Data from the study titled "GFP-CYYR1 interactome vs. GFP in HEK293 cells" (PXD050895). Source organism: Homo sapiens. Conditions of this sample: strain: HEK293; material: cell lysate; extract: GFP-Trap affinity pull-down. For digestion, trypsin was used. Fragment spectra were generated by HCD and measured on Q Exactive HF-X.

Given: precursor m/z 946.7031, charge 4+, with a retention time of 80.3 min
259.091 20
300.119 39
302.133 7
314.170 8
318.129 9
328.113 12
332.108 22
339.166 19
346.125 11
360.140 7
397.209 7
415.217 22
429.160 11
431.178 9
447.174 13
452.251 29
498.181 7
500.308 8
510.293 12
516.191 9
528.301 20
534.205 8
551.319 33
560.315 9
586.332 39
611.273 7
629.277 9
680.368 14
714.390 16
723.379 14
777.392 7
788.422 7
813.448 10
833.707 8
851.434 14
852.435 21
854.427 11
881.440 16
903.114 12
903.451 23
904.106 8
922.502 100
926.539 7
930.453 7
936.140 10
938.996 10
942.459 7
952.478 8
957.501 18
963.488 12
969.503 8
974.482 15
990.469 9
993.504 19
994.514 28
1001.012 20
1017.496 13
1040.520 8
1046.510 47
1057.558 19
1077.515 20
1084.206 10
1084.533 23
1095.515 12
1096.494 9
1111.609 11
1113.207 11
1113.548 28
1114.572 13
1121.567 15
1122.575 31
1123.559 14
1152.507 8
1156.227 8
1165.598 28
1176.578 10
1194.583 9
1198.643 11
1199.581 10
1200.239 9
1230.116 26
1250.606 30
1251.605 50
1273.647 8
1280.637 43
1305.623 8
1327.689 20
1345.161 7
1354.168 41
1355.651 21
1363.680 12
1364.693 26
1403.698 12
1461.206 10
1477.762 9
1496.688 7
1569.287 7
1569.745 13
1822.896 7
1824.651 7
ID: STEESLSEDVFTESELSPIREELVSSDELRQDK [0.99]
Modifications: none | Error: -0.7 ppm | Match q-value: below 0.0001 | Protein: Oxidation resistance protein 1 (OXR1, Q8N573) | Taxon: Homo sapiens | Neutral mass: 3782.783 Da
Marked peaks: b3-H2O at 300.12, b3 at 318.13, int(EES-H2O) at 328.11, int(SED) at 332.11, int(EES) at 346.13, int(TEE) at 360.14, b4-H2O at 429.16, int(SEDV) at 431.18, b4 at 447.17, b5-H2O at 516.19, b5 at 534.21, b6-H2O at 629.28, y20+++ at 777.39, y6 at 788.42, y14++ at 852.44, y23+++ at 903.11, y7 at 903.45, y24+++ at 936.14, precursor-NH3++++ at 942.46, y16++ at 957.50, y25+++ at 974.48, y8 at 990.47, y17++ at 1001.01, y26+++ at 1017.50, y27+++ at 1046.51, y18++ at 1057.56, y9 at 1077.52, y28+++ at 1084.21, y28+++ iso1 at 1084.53, y29+++ at 1113.21, y19-NH3++ at 1113.55, y30+++ at 1156.23, y20++ at 1165.60, y10 at 1176.58, y21++ at 1230.12, y22++ at 1280.64, b24-H2O++ at 1345.16, b24++ at 1354.17, y24++ at 1403.70, y25++ at 1461.21